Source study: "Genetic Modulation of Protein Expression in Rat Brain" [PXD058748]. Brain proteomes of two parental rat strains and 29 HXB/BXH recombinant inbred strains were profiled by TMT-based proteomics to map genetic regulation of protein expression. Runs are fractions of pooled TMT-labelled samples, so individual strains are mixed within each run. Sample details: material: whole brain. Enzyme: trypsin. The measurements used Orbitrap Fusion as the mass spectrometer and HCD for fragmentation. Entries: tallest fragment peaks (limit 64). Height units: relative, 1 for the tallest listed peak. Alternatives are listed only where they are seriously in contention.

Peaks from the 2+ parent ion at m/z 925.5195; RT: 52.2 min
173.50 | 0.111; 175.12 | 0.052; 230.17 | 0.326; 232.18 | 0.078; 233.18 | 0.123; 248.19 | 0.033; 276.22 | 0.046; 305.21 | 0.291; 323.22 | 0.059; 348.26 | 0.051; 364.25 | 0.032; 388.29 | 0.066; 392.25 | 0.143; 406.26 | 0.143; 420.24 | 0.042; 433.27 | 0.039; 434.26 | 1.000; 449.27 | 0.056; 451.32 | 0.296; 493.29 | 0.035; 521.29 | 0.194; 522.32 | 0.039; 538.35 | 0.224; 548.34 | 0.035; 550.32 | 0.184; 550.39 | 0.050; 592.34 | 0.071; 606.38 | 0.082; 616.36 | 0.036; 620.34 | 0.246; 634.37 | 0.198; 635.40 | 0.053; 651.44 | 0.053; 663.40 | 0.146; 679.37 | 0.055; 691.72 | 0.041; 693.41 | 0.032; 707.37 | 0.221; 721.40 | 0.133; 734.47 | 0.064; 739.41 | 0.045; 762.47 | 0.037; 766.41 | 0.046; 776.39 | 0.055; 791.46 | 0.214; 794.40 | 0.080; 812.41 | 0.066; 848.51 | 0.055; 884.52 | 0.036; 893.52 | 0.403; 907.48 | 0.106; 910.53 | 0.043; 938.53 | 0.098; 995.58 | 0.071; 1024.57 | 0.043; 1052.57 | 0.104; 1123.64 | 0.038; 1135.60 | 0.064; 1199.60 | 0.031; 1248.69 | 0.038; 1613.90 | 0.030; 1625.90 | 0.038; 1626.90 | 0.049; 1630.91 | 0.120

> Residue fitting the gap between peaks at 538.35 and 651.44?
The residue matching the gap of 113.09 is leucine or isoleucine (L/I), residue mass 113.08.

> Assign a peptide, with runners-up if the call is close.
[TMTpro]-SGTLQFNM[Oxidation]ISK[TMTpro]
ID confidence: high, 99%

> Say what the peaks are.
305.21 (intact tag) | 364.25 (a1) | 392.25 (b1) | 449.27 (b2) | 451.32 (y1) | 521.29 (y6-H2O^2+) | 522.32 (a3) | 538.35 (y2) | 550.32 (b3) | 635.40 (a4) | 651.44 (y3) | 663.40 (b4) | 734.47 (y4-CH4SO) | 791.46 (b5) | 848.51 (y5-CH4SO) | 893.52 (p-CH4SO^2+) | 910.53 (a6) | 938.53 (b6) | 995.58 (y6-CH4SO) | 1024.57 (a7) | 1052.57 (b7) | 1123.64 (y7-CH4SO) | 1135.60 (b8-CH4SO) | 1199.60 (b8) | 1248.69 (b9-CH4SO)

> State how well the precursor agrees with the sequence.
Calc. m/z 925.5205, error -1.1 ppm.

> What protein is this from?
Junctional adhesion molecule B (Jam2, Q3MHC0), residues 196 to 206.

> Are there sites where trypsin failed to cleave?
There are none.

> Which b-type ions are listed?
b1, b2, b3, b4, b5, b6, b7 and b8.